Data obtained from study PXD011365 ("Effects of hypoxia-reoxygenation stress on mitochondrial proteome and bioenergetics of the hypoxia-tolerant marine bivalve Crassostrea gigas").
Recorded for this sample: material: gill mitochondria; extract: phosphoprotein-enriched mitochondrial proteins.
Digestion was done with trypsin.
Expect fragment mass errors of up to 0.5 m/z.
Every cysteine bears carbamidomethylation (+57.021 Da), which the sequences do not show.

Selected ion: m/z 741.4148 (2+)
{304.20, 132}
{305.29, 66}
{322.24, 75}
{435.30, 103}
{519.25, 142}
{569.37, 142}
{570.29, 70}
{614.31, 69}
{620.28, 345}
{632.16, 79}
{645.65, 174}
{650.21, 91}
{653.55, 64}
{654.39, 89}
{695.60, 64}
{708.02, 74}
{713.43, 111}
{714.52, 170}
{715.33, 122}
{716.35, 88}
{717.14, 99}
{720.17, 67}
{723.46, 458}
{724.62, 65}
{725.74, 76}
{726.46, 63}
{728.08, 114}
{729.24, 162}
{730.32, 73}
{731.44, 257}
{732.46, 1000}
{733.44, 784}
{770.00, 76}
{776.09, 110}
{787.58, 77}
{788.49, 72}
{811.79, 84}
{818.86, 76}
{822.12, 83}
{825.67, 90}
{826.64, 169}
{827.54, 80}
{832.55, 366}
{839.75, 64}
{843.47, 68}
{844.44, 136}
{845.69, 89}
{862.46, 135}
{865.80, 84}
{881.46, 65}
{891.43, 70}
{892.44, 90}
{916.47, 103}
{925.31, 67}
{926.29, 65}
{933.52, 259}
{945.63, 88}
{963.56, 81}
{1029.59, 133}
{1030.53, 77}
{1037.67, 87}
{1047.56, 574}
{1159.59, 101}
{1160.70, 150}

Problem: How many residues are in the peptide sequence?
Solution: Its length is 14 residues.

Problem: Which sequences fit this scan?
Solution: SSFINTVITTLTGK
Match confidence: high

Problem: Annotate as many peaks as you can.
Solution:
b3-18: 304.20
b3: 322.24
b4: 435.30
y5: 519.25
y6: 620.28
b6-18: 632.16
b6: 650.21
y12^2: 654.39
b7-18: 731.44
parent-18^2: 732.46
y7: 733.44
y8: 832.55
b8-18: 844.44
b8: 862.46
y9: 933.52
b9: 963.56
y10-18: 1029.59
y10: 1047.56
b11-18: 1159.59
y11: 1160.70

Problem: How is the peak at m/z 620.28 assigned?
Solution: You are looking at y6 at m/z 620.28, which corresponds to the last 6 residues (TTLTGK), charge 1+.

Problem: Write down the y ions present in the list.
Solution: y5, y6, y7, y8, y9, y10, y11 and y12.

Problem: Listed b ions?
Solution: b3, b4, b6, b8 and b9.